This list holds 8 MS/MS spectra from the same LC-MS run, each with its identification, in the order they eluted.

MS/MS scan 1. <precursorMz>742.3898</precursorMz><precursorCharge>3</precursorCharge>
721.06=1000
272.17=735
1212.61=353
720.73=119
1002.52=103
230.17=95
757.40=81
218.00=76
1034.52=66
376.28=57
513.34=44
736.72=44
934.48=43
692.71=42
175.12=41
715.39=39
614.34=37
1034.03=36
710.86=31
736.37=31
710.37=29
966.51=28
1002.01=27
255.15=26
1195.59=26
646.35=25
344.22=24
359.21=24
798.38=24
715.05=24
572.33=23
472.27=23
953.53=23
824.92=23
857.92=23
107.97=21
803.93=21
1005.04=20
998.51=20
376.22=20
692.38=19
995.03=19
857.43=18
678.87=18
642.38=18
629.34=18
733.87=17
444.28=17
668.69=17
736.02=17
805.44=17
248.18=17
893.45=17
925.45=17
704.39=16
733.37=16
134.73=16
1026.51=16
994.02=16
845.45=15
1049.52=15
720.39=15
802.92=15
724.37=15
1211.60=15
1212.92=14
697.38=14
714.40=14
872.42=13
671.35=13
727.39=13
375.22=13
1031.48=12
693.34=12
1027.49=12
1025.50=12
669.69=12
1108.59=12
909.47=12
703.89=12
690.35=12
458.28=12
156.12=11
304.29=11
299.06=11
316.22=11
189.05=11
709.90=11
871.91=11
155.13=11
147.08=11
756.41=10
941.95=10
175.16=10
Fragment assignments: 376.28 is y1, 513.34 is y2, 642.38 is y3, 805.44 is y4, 934.48 is y5, 1049.52 is y6, 703.89 is y7^2+, 803.93 is y9^2+, 344.22 is b1, 472.27 is b2, 690.35 is b4, 646.35 is b7^2+, 710.86 is b8^2+, 925.45 is b11^2+, 1031.48 is y6-H2O, 316.22 is a1, 444.28 is a2, 721.06 is precursor-CH4SO^3+, 736.37 is precursor-H2O^3+, 736.72 is precursor-NH3^3+, 230.17 is tag ion, 704.39 is y7^2+ isotope
Peptide call: (tmt)-NQM(ox)AEK(tmt)DEYEHK(tmt)
How sure: 90%
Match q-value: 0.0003 | Source protein: Heat shock-related 70 kDa protein 2 (Hspa2, P14659) | Taxon: Rattus norvegicus | Measured neutral mass: 2224.148 Da | Order not shown by the fragments: none

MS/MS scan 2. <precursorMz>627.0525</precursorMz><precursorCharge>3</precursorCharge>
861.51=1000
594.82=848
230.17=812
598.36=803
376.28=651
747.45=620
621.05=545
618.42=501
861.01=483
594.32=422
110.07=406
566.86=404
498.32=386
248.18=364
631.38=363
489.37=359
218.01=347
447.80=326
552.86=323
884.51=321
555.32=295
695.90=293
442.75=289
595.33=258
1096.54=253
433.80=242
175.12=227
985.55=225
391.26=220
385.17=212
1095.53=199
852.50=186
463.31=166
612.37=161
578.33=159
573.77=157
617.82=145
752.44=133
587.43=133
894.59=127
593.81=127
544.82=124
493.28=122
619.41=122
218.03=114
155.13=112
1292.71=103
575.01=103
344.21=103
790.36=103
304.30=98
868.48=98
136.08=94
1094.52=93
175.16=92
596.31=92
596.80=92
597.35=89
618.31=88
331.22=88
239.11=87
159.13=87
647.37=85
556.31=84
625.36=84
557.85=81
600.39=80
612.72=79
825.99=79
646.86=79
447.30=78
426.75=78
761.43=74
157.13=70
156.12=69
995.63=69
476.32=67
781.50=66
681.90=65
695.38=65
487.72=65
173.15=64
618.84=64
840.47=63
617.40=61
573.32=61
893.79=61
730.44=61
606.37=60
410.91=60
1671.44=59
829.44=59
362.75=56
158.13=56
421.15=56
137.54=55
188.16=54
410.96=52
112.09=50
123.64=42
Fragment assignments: 376.28 is y1, 747.45 is y4, 884.51 is y5, 442.75 is y5^2+, 985.55 is y6, 493.28 is y6^2+, 578.33 is y8^2+, 1292.71 is y9, 646.86 is y9^2+, 587.43 is b1, 362.75 is b2^2+, 391.26 is b3^2+, 894.59 is b4, 447.80 is b4^2+, 498.32 is b5^2+, 566.86 is b6^2+, 631.38 is b7^2+, 695.90 is b8^2+, 752.44 is b9^2+, 600.39 is y3-H2O, 557.85 is b6-H2O^2+, 621.05 is precursor-H2O^3+, 110.07 is immonium H, 230.17 is tag ion
Peptide call: (tmt)-K(tmt)HGLTHEELK(tmt)
How sure: 99%
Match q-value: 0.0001 | Measured neutral mass: 1878.136 Da | Order not shown by the fragments: none

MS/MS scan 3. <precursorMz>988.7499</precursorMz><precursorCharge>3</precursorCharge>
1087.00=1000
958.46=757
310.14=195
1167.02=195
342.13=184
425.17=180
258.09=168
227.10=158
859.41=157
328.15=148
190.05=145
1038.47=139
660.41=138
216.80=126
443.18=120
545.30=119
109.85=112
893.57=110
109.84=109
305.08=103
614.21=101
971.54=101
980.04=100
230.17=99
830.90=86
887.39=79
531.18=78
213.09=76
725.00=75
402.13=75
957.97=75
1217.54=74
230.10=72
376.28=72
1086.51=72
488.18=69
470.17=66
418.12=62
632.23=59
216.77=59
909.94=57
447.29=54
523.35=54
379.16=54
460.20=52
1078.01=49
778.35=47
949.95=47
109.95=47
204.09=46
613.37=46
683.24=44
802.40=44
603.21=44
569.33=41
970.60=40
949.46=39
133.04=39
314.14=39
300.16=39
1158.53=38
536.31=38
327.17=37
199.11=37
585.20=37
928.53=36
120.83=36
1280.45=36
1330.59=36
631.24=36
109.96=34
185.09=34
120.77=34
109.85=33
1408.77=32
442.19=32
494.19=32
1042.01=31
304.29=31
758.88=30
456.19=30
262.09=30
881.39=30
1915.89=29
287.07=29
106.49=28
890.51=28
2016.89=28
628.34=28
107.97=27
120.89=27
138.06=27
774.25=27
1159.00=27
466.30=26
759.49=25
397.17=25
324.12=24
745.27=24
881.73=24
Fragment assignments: 376.28 is y1, 536.31 is y2, 893.57 is y3, 447.29 is y3^2+, 628.34 is y6^2+, 758.88 is y8^2+, 802.40 is y9^2+, 830.90 is y10^2+, 859.41 is y11^2+, 909.94 is y12^2+, 1915.89 is y13, 958.46 is y13^2+, 1038.47 is y14^2+, 1087.00 is y15^2+, 1167.02 is y16^2+, 1217.54 is y17^2+, 1330.59 is y19^2+, 887.39 is y19^3+, 190.05 is b1, 305.08 is b2, 402.13 is b3, 531.18 is b4, 632.23 is b5, 949.46 is y13-H2O^2+, 949.95 is y13-NH3^2+, 1078.01 is y15-H2O^2+, 287.07 is b2-H2O, 614.21 is b5-H2O, 774.25 is b6-H2O, 185.09 is internal DP-CO, 199.11 is internal PT, 213.09 is internal DP, 227.10 is internal PE, 230.10 is internal C(cam)P-CO, 258.09 is internal C(cam)P, 262.09 is internal TC(cam), 310.14 is internal PET-H2O, 324.12 is internal DPE-H2O, 328.15 is internal PET, 342.13 is internal DPE, 418.12 is internal C(cam)PC(cam), 443.18 is internal DPET, 456.19 is internal PC(cam)PT, 488.18 is internal PETC(cam), 745.27 is internal PETC(cam)PC(cam), 133.04 is immonium C(cam), 230.17 is tag ion
Peptide call: (ac)-M(ox)DPETC(cam)PC(cam)PTGGSC(cam)TC(cam)SDK(tmt)C(cam)K(tmt)
How sure: 99%
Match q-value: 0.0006 | Source protein: Metallothionein-3 (Mt3, P37361) | Taxon: Rattus norvegicus | Measured neutral mass: 2963.228 Da | Order not shown by the fragments: C14-T15, C16-D18

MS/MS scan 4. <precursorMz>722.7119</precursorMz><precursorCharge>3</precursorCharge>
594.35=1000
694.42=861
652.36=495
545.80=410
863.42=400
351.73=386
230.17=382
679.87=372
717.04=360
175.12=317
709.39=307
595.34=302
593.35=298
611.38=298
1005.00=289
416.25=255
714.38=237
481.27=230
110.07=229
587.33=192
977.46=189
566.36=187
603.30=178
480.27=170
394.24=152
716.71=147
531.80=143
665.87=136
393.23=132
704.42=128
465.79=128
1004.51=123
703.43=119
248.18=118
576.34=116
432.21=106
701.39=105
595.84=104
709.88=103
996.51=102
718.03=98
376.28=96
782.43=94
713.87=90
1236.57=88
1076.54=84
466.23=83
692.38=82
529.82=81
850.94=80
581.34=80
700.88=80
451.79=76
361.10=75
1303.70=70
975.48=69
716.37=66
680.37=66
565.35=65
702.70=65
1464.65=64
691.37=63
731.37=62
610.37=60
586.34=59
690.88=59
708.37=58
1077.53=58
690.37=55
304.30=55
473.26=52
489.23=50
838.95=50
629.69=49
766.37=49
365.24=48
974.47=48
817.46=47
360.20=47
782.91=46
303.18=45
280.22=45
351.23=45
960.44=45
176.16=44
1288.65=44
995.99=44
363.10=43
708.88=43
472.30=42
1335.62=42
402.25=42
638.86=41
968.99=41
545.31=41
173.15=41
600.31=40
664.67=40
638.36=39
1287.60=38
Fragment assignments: 175.12 is y1, 303.18 is y2, 466.23 is y3, 603.30 is y4, 766.37 is y5, 863.42 is y6, 432.21 is y6^2+, 977.46 is y7, 489.23 is y7^2+, 1076.54 is y8, 1236.57 is y9, 1335.62 is y10, 1464.65 is y11, 351.73 is b2^2+, 416.25 is b3^2+, 465.79 is b4^2+, 545.80 is b5^2+, 595.34 is b6^2+, 1303.70 is b7, 652.36 is b7^2+, 700.88 is b8^2+, 782.43 is b9^2+, 850.94 is b10^2+, 996.51 is b12^2+, 960.44 is y7-NH3, 586.34 is b6-H2O^2+, 692.38 is b8-NH3^2+, 716.71 is precursor-H2O^3+, 717.04 is precursor-NH3^3+, 110.07 is immonium H, 230.17 is tag ion
Peptide call: (tmt)-K(tmt)DEVC(cam)VNPYHYQR
How sure: 99%
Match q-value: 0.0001 | Measured neutral mass: 2165.114 Da | Order not shown by the fragments: K1-D2

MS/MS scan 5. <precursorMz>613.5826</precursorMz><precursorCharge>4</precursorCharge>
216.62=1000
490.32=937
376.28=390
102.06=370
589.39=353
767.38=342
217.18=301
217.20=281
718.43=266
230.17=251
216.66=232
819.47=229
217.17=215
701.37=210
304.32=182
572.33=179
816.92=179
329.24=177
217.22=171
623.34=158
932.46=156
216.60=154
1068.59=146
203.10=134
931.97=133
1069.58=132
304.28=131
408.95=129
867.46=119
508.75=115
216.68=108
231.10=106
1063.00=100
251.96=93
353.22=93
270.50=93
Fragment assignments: 376.28 is y1, 490.32 is y2, 589.39 is y3, 718.43 is y4, 819.47 is y5, 329.24 is b1, 572.33 is b3, 701.37 is b4, 767.38 is b9^2+, 816.92 is b10^2+, 867.46 is b11^2+, 931.97 is b12^2+, 203.10 is internal TE-CO, 231.10 is internal TE, 102.06 is immonium E, 230.17 is tag ion
Peptide call: (tmt)-VENEEGK(tmt)C(cam)EVTEVNK(tmt)
How sure: 99%
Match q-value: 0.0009 | Measured neutral mass: 2450.301 Da | Order not shown by the fragments: E2-N3, E5-E9

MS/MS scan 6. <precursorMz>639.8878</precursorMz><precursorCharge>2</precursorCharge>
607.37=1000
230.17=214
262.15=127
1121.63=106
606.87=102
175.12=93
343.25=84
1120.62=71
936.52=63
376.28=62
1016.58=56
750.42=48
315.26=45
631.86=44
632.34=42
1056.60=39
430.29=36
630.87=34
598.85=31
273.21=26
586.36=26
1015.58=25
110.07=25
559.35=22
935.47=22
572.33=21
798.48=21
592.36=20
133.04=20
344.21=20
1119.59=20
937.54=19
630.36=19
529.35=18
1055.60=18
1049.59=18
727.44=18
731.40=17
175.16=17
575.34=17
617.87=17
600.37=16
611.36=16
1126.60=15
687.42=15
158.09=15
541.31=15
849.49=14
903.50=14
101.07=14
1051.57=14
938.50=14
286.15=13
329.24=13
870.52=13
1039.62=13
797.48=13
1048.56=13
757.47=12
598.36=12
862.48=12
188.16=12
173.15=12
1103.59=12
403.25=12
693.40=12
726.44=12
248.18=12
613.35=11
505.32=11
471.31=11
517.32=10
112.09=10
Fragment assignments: 376.28 is y1, 505.32 is y2, 592.36 is y3, 693.40 is y4, 750.42 is y5, 849.49 is y6, 936.52 is y7, 343.25 is b1, 430.29 is b2, 529.35 is b3, 687.42 is b5, 903.50 is b7, 315.26 is a1, 230.17 is tag ion
Peptide call: (tmt)-LSVGTSEK(tmt)
How sure: 90%
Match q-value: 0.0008 | Source protein: Replication factor C subunit 5 (Rfc5, B5DF29) | Taxon: Rattus norvegicus | Measured neutral mass: 1277.761 Da | Order not shown by the fragments: none

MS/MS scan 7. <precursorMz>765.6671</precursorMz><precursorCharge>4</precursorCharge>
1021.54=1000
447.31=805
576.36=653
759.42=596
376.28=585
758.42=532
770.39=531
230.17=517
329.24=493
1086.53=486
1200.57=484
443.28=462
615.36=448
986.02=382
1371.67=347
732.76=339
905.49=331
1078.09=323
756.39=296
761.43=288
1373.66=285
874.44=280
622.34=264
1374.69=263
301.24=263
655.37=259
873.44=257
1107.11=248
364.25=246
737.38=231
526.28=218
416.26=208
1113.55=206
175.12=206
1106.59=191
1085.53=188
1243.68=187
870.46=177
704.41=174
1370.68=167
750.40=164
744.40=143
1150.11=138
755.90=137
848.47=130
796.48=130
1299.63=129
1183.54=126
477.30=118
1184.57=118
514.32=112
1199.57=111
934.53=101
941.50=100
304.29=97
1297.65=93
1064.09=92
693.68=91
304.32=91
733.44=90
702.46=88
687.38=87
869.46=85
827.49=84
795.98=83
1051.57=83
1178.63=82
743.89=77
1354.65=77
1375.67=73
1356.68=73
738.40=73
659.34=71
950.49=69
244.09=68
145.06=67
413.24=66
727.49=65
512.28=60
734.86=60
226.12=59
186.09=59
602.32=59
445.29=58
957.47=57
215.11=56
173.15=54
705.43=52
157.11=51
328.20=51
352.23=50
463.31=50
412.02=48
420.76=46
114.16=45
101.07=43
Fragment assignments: 376.28 is y1, 447.31 is y2, 576.36 is y3, 704.41 is y4, 761.43 is y5, 848.47 is y6, 905.49 is y7, 514.32 is b3, 615.36 is b4, 750.40 is b12^2+, 950.49 is b16^2+, 986.02 is b17^2+, 1021.54 is b18^2+, 1078.09 is b19^2+, 1106.59 is b20^2+, 1150.11 is b21^2+, 1178.63 is b22^2+, 687.38 is y4-NH3, 744.40 is y5-NH3, 1243.68 is y11-H2O, 622.34 is y11-H2O^2+, 941.50 is b16-H2O^2+, 101.07 is immonium Q, 230.17 is tag ion
Peptide call: (tmt)-ANVTPQSSSELRPTTTAALGSGQEAK(tmt)
How sure: 99%
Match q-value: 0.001 | Measured neutral mass: 3058.639 Da | Order not shown by the fragments: A1-V3, P5-R12, P13-T16
Probable second peptide in the scan: (tmt)-VNPDDVGGEALGR/2 at m/z 764.40, with 175.12 is y1, 416.26 is y4, 443.28 is b2, 655.37 is b4, 758.42 is y8, 770.39 is b5, 869.46 is b6, 873.44 is y9, 1199.57 is y12

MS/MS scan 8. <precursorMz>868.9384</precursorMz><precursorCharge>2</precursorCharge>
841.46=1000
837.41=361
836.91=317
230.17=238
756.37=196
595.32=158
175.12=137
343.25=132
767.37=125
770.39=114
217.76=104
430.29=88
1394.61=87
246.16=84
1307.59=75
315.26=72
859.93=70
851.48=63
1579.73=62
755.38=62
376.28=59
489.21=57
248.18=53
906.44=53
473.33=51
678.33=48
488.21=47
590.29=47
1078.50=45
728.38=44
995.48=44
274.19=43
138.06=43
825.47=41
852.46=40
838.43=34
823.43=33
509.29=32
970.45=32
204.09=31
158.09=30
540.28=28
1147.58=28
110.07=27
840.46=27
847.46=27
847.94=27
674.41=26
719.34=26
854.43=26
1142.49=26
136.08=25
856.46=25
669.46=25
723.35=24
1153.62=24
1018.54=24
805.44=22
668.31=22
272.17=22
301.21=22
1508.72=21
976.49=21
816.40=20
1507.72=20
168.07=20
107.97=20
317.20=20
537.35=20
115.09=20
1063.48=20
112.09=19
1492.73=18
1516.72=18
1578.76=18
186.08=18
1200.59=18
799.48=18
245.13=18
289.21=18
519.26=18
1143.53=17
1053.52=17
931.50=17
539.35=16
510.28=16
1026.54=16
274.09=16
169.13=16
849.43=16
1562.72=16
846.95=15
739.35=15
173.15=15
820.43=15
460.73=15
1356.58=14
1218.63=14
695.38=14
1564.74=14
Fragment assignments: 175.12 is y1, 246.16 is y2, 519.26 is y5, 590.29 is y6, 719.34 is y7, 1063.48 is y10, 1307.59 is y12, 1394.61 is y13, 343.25 is b1, 430.29 is b2, 674.41 is b4, 1018.54 is b7, 1147.58 is b8, 1218.63 is b9, 158.09 is y1-NH3, 315.26 is a1, 859.93 is precursor-H2O^2+, 112.09 is immonium R-NH3, 230.17 is tag ion
Peptide call: (tmt)-ISPFSQEEAGSEAR
How sure: 99%
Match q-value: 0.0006 | Measured neutral mass: 1735.862 Da | Order not shown by the fragments: P3-F4, S5-E7, G10-E12

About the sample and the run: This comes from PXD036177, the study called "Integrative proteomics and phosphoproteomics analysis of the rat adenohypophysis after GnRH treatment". Organism(s): Rattus norvegicus. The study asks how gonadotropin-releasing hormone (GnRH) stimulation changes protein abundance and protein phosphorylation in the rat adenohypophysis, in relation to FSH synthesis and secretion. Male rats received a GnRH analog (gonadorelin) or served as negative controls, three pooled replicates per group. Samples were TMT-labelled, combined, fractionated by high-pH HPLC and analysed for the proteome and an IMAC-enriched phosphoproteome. Digestion of the proteins employed trypsin. Fragmentation was carried out by HCD, with Q Exactive HF as the instrument.